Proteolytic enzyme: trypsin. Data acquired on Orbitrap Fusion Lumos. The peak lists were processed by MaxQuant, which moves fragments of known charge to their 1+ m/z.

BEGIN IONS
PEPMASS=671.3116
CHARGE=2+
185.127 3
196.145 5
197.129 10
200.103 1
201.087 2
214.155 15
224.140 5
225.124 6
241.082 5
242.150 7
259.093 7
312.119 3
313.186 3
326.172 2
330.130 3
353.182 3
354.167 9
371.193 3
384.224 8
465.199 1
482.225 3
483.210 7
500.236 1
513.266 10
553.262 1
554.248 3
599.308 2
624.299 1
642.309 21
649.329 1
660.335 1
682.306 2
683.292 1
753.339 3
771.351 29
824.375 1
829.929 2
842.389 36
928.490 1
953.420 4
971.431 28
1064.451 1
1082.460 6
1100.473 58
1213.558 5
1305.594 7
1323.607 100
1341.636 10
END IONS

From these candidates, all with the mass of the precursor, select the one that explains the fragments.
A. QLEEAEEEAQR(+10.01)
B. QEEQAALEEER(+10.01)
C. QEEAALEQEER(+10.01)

QLEEAEEEAQR(+10.01), labeled A.

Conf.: 0.99
Labelled peaks: 185.127 y1 | 200.103 int AQ | 201.087 int EA | 214.155 a2 | 224.140 b2-H2O | 225.124 b2-NH3 | 241.082 int EE-H2O | 242.150 b2 | 259.093 int EE | 312.119 int EEA-H2O | 313.186 y2 | 330.130 int EEA | 353.182 b3-H2O | 354.167 b3-NH3 | 371.193 b3 | 384.224 y3 | 482.225 b4-H2O | 483.210 b4-NH3 | 500.236 b4 | 513.266 y4 | 553.262 b5-H2O | 554.248 b5-NH3 | 624.299 y5-H2O | 642.309 y5 | 682.306 b6-H2O | 683.292 b6-NH3 | 753.339 y6-H2O | 771.351 y6 | 824.375 y7-H2O | 842.389 y7 | 953.420 y8-H2O | 971.431 y8 | 1082.460 y9-H2O | 1100.473 y9 | 1213.558 y10